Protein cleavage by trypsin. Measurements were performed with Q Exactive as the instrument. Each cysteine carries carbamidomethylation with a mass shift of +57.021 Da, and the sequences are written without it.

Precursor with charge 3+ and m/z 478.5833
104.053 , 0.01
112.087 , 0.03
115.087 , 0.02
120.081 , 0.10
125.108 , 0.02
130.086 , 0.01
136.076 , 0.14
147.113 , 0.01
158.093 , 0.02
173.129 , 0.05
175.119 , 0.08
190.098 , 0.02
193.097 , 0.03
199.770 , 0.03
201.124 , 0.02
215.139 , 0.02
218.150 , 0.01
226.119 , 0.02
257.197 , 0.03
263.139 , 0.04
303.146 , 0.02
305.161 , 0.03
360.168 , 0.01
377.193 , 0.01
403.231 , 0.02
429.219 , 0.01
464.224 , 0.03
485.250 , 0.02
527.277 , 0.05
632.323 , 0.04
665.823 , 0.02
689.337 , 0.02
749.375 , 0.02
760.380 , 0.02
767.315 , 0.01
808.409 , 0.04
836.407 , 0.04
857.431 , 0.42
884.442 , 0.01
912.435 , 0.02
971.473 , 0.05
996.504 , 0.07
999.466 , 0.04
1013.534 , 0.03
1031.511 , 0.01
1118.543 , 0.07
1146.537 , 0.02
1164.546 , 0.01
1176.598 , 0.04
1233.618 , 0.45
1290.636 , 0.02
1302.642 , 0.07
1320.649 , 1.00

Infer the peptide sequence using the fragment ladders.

Charge 3+ and m/z 478.5833 put the neutral mass of the precursor at 1432.728 Da.

Reading from the C-terminal end, the y series starts at water plus a proton (19.018):
y1 175.119: +156.101 = R
y3 485.250: +310.131 = a mass that would fit F + Y
y4 632.323: +147.073 = F
y5 760.380: +128.057 = Q
y6 857.431: +97.051 = P
y7 1013.534: +156.103 = R
y8 1176.598: +163.064 = Y
y9 1233.618: +57.020 = G
y10 1320.649: +87.031 = S
What is left from the last y ion to MH+: 113.09 = L/I

Reading, N- to C-terminus: LSGYRPQF[gap 310.131]R (unresolved stretches are given as masses). Mass does not tell L from I, so L stands for either.

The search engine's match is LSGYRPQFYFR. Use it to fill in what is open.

Gap 310.131 -> YF (310.132)
The peptide's calculated mass is 1432.725 Da.

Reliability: 99%
Fragment assignments: 112.087 imm(R-NH3), 120.081 imm(F), 136.076 imm(Y), 158.093 y1-NH3, 173.129 a2, 175.119 y1, 201.124 b2, 226.119 internal PQ, 305.161 y2-NH3, 377.193 internal GYR, 429.219 y6++, 464.224 internal SGYR, 485.250 y3, 632.323 y4, 760.380 y5, 857.431 y6, 996.504 y7-NH3, 1013.534 y7, 1176.598 y8, 1233.618 y9, 1302.642 y10-H2O, 1320.649 y10